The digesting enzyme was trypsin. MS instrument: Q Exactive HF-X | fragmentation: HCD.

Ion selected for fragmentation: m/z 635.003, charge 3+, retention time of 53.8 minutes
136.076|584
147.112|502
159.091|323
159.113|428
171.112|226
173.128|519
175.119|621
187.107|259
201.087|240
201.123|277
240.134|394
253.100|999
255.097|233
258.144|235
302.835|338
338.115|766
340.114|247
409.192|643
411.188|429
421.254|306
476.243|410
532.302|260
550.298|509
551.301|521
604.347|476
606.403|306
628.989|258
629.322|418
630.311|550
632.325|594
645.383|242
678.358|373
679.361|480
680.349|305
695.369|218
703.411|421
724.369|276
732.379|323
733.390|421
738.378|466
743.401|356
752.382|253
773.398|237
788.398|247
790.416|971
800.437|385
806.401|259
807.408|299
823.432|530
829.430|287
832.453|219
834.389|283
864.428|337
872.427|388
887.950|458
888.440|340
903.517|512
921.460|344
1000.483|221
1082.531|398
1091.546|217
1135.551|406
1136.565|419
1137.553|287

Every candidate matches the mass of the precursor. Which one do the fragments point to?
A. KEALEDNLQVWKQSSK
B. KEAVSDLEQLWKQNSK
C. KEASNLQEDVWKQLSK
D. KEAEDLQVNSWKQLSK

Choice B (KEAVSDLEQLWKQNSK).

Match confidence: 99%
Fragment assignments: 147.11 (y1) | 476.24 (y4) | 604.35 (y5) | 790.42 (y6) | 903.52 (y7) | 738.38 (y12++) | 823.43 (y14++) | 887.95 (y15++) | 258.14 (b2) | 630.31 (b6) | 743.40 (b7) | 872.43 (b8) | 1000.48 (b9) | 773.40 (y6-NH3) | 240.13 (b2-H2O) | 628.99 (prec-H2O+++) | 629.32 (prec-NH3+++) | 159.09 (immonium W)